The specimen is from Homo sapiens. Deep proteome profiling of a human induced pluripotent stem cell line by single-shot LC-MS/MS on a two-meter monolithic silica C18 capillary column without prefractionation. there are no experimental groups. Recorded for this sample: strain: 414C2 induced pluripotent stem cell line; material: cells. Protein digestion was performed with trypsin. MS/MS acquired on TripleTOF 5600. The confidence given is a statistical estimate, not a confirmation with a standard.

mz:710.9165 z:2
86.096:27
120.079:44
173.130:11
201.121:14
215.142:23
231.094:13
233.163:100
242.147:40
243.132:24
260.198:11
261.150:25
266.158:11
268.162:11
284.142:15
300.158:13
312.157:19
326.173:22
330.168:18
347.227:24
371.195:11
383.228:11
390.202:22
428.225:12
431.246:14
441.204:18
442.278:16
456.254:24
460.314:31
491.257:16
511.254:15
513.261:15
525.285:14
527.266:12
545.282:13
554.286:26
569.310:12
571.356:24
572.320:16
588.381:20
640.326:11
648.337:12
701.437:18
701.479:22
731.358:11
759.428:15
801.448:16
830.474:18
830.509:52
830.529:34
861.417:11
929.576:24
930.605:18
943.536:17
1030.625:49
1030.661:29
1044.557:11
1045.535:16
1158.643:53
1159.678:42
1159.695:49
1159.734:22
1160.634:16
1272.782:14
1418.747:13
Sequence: EIPHNEKLLSLK
P(correct): 25%
Other candidates: none of these 75%
Neutral mass: 1419.818 Da
Fragment matches:
y7	830.529
y4	460.314
Imm-L/I	86.096
b2	243.132
y3	347.227
a2	215.142
y6	701.479
b10-H2O++	572.320
y2	260.198